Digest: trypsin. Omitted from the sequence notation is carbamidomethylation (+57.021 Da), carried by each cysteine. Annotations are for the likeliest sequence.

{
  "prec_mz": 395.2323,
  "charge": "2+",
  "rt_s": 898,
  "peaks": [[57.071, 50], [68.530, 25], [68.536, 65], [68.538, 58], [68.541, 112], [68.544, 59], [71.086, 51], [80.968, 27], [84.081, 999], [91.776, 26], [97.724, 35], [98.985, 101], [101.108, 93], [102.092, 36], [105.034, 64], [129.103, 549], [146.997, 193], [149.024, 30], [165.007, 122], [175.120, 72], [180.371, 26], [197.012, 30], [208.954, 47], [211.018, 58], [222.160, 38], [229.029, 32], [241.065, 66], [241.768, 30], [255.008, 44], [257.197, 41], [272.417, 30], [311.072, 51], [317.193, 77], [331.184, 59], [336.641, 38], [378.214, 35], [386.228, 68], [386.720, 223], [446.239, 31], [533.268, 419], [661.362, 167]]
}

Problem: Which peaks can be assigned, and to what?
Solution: 84.081 is K-NH3 immonium, 101.108 is a1, 175.120 is y1, 257.197 is b2, 317.193 is y3, 331.184 is y6++, 386.228 is parent-H2O++, 386.720 is parent-NH3++, 446.239 is y4, 533.268 is y5, 661.362 is y6

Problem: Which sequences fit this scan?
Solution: KKSEAAR, probability 0.99

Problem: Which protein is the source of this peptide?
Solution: Small ribosomal subunit protein bS21 (rpsU, P66520), residues 47 to 53.

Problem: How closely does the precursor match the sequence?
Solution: Computed m/z 395.2325, giving -0.5 ppm error.

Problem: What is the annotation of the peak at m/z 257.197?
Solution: The peak at m/z 257.197 is b2: the first 2 residues (KK), charge 1+.